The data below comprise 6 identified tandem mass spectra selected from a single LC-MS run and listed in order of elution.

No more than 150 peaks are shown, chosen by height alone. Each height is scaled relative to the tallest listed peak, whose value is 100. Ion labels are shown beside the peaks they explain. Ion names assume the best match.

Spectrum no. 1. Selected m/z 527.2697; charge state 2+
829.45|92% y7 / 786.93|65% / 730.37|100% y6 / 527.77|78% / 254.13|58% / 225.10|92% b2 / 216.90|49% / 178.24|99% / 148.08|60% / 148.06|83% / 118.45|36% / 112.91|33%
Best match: SHVTEEPVR 0.90
Monoisotopic mass: 1052.5251 Da | Matched intensity: 34% | Protein: Activating signal cointegrator 1 complex subunit 3 (CELE_Y54E2A.4, Q9XWI1) | Position in protein: 1333-1341 | Precursor neutral mass: 1052.525 Da | Order taken from the database: S1-H2, T4-R9

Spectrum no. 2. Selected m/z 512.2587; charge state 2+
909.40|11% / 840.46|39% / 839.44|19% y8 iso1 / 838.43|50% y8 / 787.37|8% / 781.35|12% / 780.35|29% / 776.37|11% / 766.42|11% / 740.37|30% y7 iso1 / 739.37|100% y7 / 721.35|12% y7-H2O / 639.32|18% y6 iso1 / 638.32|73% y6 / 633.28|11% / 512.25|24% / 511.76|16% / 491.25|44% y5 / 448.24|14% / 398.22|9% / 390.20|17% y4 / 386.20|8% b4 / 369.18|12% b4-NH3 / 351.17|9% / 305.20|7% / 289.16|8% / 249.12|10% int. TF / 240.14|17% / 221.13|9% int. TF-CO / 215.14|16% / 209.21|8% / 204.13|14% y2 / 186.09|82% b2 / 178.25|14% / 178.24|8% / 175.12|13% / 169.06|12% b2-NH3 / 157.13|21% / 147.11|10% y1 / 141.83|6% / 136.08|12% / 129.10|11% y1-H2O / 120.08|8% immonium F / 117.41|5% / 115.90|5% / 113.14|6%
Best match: ANVTFTGEGK 0.99
Monoisotopic mass: 1022.5033 Da | Matched intensity: 61% | Protein: rRNA biogenesis protein RRP5 (let-716, Q18038) | Position in protein: 630-639 | Precursor neutral mass: 1022.503 Da | Order taken from the database: A1-N2, G7-E8

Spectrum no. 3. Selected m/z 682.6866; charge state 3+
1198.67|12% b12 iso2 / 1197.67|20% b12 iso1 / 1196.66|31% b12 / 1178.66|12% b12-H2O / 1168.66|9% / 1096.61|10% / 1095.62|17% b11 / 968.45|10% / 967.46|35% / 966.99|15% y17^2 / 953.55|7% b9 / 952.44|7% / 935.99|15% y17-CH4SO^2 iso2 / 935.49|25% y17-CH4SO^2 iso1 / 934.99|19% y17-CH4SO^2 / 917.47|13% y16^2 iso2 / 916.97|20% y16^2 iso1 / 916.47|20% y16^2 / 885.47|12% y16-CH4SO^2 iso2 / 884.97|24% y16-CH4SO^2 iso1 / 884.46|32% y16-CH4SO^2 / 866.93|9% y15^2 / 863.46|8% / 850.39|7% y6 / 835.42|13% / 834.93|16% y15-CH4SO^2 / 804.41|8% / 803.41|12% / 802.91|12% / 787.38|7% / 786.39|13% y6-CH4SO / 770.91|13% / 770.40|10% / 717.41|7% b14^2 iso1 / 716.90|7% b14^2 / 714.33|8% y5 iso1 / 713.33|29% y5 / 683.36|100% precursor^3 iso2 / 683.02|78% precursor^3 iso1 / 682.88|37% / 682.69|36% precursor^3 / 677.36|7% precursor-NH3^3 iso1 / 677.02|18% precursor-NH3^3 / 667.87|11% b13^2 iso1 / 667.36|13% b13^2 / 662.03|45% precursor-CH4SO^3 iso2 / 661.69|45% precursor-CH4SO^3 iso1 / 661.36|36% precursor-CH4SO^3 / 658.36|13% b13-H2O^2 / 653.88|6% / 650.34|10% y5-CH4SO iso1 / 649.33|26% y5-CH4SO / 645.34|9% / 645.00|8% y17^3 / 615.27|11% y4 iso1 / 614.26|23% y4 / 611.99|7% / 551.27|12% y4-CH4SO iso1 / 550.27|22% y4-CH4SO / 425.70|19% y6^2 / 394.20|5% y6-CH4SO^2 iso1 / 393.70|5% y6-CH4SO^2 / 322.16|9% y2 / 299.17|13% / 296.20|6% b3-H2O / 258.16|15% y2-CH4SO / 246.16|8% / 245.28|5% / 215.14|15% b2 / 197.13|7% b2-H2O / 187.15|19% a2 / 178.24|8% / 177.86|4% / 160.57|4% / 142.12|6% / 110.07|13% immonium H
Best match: LTVEARPSVAATHVYEM(ox)R 0.99
Monoisotopic mass: 2045.0364 Da | Matched intensity: 80% | Precursor neutral mass: 2045.038 Da | Order taken from the database: E4-V9, Y15-E16, M17-R18

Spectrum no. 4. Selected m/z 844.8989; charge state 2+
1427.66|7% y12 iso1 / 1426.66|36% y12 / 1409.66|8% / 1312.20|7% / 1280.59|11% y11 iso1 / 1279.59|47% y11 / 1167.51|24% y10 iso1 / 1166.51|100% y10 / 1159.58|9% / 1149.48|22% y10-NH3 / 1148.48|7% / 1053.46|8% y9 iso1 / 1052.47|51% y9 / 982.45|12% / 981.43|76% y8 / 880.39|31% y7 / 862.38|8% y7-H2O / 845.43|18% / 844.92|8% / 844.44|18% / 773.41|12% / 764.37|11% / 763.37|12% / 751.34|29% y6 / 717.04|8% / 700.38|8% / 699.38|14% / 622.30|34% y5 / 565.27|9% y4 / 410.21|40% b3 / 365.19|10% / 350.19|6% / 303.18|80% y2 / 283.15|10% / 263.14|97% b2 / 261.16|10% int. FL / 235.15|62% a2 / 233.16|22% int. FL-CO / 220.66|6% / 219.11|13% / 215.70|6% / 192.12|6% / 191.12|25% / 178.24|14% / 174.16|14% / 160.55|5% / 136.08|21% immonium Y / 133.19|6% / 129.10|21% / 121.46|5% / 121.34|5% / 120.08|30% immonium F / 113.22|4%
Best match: VYFLNATEEGFDQR 0.99
Monoisotopic mass: 1687.7842 Da | Matched intensity: 73% | Precursor neutral mass: 1687.783 Da | Order taken from the database: V1-Y2, F11-D12, Q13-R14

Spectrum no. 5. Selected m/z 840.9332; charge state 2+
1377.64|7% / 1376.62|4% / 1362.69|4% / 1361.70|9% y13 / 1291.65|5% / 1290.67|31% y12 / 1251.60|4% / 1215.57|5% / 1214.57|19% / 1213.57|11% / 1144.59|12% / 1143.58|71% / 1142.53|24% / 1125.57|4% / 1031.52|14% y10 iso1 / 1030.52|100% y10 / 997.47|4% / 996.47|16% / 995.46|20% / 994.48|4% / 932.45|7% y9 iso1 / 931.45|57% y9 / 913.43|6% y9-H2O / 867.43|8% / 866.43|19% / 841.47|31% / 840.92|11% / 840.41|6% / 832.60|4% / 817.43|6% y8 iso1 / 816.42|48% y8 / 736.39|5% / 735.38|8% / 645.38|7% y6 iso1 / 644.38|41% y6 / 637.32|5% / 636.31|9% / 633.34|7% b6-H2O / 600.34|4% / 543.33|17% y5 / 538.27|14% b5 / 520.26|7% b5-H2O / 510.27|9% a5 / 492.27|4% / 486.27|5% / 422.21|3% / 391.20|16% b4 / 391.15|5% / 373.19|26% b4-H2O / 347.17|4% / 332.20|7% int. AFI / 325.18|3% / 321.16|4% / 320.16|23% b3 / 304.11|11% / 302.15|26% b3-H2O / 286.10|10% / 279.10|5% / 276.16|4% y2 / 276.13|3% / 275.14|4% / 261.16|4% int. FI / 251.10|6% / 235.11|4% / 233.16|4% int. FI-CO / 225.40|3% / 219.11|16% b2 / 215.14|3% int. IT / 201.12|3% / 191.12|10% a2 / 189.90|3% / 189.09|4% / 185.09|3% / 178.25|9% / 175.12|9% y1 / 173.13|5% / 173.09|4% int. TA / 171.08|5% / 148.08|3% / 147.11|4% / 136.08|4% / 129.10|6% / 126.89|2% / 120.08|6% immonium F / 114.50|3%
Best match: AFTAFIVDGDTPGITR 0.99
Monoisotopic mass: 1679.8519 Da | Matched intensity: 54% | Precursor neutral mass: 1679.852 Da | Order taken from the database: A1-F2, G9-D10, P12-I14

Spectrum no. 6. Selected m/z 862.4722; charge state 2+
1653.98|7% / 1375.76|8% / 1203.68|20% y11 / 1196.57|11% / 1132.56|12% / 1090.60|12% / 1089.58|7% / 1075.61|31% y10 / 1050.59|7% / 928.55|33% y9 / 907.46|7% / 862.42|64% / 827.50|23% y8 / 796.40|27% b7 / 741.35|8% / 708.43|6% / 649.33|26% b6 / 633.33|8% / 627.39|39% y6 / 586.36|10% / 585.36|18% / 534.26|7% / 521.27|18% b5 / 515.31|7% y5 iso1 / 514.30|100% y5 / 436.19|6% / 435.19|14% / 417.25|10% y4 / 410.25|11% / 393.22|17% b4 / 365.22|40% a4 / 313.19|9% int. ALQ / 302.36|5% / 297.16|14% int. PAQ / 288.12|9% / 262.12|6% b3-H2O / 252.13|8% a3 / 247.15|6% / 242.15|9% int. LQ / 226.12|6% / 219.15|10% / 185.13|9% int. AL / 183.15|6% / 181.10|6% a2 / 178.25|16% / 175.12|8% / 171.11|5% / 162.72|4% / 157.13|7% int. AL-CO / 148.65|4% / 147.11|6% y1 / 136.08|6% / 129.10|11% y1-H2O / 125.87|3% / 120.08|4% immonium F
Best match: (pyro)-QPALQQFTTVLPAQAK 0.99
Monoisotopic mass: 1722.9305 Da | Matched intensity: 61% | Protein: Dolichyl-diphosphooligosaccharide--protein glycosyltransferase subunit 1 (ribo-1, Q9GZH4) | Position in protein: 257-272 | Precursor neutral mass: 1722.930 Da | Order taken from the database: Q1-L4, T9-V10, A13-A15

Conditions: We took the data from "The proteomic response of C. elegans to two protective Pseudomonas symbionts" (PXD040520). Organism of origin: Caenorhabditis elegans. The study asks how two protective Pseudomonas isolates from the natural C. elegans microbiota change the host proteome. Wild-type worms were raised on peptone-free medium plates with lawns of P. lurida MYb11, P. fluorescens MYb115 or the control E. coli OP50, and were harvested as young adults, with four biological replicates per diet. Digestion: trypsin. The spectra come from Orbitrap Fusion Lumos, and fragmentation was by HCD.